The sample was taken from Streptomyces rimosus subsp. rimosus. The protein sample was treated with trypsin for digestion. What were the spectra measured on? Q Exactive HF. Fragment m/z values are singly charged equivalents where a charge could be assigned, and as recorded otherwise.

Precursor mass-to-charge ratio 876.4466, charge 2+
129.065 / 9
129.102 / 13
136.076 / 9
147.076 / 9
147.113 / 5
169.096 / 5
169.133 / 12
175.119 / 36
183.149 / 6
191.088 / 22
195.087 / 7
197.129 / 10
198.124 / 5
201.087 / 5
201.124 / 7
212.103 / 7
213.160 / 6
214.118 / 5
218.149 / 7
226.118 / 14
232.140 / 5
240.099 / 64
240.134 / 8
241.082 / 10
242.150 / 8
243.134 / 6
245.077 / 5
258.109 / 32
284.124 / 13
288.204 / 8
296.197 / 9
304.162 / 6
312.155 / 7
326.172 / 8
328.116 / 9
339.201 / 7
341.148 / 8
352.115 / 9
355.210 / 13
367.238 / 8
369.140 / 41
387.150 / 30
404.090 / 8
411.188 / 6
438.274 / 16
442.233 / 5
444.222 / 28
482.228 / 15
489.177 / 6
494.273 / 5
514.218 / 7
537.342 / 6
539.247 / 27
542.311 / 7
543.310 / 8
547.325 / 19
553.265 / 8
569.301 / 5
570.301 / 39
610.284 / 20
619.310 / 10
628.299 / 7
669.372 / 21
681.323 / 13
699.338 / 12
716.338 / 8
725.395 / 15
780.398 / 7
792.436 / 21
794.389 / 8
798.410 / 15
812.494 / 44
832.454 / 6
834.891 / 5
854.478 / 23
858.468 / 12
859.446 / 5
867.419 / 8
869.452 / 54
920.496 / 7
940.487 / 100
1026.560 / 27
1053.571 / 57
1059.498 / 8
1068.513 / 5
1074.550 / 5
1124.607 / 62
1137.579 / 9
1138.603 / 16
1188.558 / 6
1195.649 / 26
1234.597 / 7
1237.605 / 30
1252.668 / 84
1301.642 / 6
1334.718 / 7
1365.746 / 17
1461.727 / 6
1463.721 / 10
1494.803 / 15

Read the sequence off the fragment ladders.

At charge 2+, a precursor m/z of 876.4466 gives a neutral mass of 1750.879 Da.

For the y series, read from the C-terminus and start from water plus a proton (19.018):
y1 147.113: +128.095 = K
y2 218.149: +71.036 = A
y3 355.210: +137.061 = H
y(n) 570.301: +215.091 = a mass that would fit N + T, or Q + S
y(n) 669.372: +99.071 = V
y(n) 798.410: +129.038 = E
y(n) 869.452: +71.042 = A
y(n) 940.487: +71.035 = A
y(n) 1053.571: +113.084 = L/I
y(n) 1124.607: +71.036 = A
y(n) 1195.649: +71.042 = A
y(n) 1252.668: +57.019 = G
y(n) 1365.746: +113.078 = L/I
y(n) 1494.803: +129.057 = E
The whole peptide (MH+) lies 257.08 above the last y ion, matching a mass that would fit C(+57.02) + P, or E + Q

b ladder (N-terminus first), start = proton (1.007):
b2 258.109: +257.102 = a mass that would fit A + W, or C(+57.02) + P, or E + Q
b3 387.150: +129.041 = E
b(n) 628.299: +241.149 = a mass that would fit L/I + Q
b(n) 699.338: +71.039 = A

The steps fix [257.102]ELGAALAAEV[215.091]HAK, where a mass stands for residues that they leave open. Mass does not tell L from I, so L stands for either.

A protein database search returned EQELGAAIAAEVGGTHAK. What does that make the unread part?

- EQ: calculated 257.101, observed 257.102
- GGT: calculated 215.091, observed 215.091
The whole peptide comes to 1750.885 Da, against 1750.879 measured.

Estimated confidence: 0.99
Assignments:
129.065 GA internal
129.102 y1-H2O
147.113 y1
201.087 AE internal
201.124 y2-NH3
214.118 VGG internal
218.149 y2
240.099 b2-H2O
241.082 b2-NH3
242.150 LGA internal
243.134 EL internal
258.109 b2
355.210 y3
369.140 b3-H2O
387.150 b3
482.228 b4-H2O
539.247 b5-H2O
553.265 y6-NH3
570.301 y6
610.284 b6-H2O
628.299 b6
669.372 y7
681.323 b7-H2O
699.338 b7
780.398 y8-H2O
798.410 y8
869.452 y9
940.487 y10
1053.571 y11
1124.607 y12
1195.649 y13
1252.668 y14
1365.746 y15
1494.803 y16